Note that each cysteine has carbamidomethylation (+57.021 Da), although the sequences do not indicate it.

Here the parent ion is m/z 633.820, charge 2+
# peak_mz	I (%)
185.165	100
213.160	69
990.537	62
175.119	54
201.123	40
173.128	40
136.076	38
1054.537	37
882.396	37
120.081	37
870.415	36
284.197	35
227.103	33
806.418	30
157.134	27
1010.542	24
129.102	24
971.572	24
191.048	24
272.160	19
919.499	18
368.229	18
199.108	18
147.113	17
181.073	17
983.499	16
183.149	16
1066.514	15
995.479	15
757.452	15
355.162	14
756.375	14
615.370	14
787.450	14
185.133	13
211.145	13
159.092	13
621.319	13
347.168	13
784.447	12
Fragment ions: 175.119 is y1 | 201.123 is b2 | 173.128 is a2 | 136.076 is immonium Y | 882.396 is y8 | 272.160 is b3 | 1066.514 is y10 | 995.479 is y9 | 347.168 is y3
Best match: SLALGSYLDGDR
Confidence: strong
Lower-ranked matches: none
Modified residues: none
Molecular formula: C54H87N15O20
Theoretical neutral mass: 1265.6252 Da
Share of listed intensity explained: 25%
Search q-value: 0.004

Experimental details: Organism of origin: Sporothrix sp. Proteolytic enzyme: trypsin. Recorded with HCD fragmentation (instrument: Orbitrap Exploris 480).